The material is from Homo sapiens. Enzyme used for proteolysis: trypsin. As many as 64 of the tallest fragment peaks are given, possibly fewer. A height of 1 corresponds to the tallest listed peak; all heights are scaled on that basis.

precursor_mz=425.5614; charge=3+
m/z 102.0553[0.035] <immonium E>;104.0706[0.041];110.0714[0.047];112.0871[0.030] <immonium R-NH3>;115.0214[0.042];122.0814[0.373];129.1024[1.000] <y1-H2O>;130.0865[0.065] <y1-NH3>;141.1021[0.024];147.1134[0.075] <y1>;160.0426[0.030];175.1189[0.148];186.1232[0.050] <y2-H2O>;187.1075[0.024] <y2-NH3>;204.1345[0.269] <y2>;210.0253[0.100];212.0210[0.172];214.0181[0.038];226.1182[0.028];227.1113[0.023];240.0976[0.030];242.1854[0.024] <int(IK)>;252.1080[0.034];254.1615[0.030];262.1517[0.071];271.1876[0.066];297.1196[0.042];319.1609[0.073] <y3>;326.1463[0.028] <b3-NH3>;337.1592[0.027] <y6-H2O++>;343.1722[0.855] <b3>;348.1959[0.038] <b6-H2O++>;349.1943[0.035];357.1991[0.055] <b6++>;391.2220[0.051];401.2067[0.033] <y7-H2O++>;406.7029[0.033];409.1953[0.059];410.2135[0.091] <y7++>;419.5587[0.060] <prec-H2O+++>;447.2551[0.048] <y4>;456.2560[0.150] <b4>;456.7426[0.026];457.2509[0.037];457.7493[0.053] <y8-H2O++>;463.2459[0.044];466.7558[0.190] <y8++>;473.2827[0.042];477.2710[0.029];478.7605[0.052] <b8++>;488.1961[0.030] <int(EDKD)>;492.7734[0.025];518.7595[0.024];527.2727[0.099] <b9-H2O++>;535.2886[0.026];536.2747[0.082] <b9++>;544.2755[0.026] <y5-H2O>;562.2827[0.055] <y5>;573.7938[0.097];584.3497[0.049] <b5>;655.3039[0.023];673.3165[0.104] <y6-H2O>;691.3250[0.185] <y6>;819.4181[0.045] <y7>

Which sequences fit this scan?
#1 RADIKEDKDGK (0.99)

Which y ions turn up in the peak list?
y1, y2, y3, y4, y5, y6, y7 and y8.

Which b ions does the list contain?
b3, b4, b5, b6, b8 and b9.